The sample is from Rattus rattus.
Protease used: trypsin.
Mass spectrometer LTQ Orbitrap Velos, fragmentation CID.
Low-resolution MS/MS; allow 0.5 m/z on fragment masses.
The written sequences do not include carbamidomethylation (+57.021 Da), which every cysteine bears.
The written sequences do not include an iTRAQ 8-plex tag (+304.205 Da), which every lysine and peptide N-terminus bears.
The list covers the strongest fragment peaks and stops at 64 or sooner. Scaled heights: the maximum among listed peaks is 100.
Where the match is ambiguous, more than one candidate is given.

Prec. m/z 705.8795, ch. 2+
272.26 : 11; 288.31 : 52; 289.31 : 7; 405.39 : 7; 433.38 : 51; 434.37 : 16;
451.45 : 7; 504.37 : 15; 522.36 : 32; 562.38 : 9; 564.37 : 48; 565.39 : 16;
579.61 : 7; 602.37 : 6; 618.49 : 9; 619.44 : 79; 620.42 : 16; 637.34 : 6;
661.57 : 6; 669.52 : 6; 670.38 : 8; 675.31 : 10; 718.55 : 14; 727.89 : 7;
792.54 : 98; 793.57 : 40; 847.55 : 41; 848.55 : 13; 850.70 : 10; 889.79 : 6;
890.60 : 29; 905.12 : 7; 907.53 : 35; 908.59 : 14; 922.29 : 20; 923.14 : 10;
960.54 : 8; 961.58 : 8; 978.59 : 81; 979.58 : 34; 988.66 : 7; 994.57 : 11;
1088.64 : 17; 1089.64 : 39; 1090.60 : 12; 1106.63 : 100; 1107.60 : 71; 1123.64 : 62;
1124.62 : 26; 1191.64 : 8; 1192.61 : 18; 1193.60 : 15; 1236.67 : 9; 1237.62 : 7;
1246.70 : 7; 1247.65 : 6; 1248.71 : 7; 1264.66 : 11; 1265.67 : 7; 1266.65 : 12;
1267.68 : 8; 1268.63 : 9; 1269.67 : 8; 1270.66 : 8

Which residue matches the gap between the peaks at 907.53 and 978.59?
Subtraction gives 71.06, which matches the residue mass of alanine (A) (71.04).

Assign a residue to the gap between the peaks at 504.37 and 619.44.
For a gap of 115.07, the match is aspartate (D), with residue mass 115.03.

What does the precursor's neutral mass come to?
1409.744 Da, i.e. (m/z − 1.00728) × 2.

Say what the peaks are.
y2+ 288.31
y4+ 564.37
y6+ 792.54
y7+ 907.53
y8+ 978.59
b1+ 433.38
b2+ 504.37
b3+ 619.44
b4+ 718.55
b5+ 847.55
b6+ 994.57
b7+ 1123.64
b8+ 1236.67
y7-NH3+ 890.60
y8-H2O+ 960.54
y8-NH3+ 961.58
b3-NH3+ 602.37
b7-NH3+ 1106.63
a1+ 405.39
b1+ 13C 434.37
y4+ 13C 565.39
b3+ 13C 620.42
y6+ 13C 793.57
b5+ 13C 848.55
y7+ 13C 908.59
y8+ 13C 979.58
b7-NH3+ 13C 1107.60
b7+ 13C 1124.62
b8+ 13C 1237.62

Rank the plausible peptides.
QADVEFELR
P(correct): 99%

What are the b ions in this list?
b1, b2, b3, b4, b5, b6, b7 and b8.

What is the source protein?
MICAL-like protein 1 (Micall1, D3ZQL6, Rattus norvegicus), residues 747 to 755.

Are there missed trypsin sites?
There are none.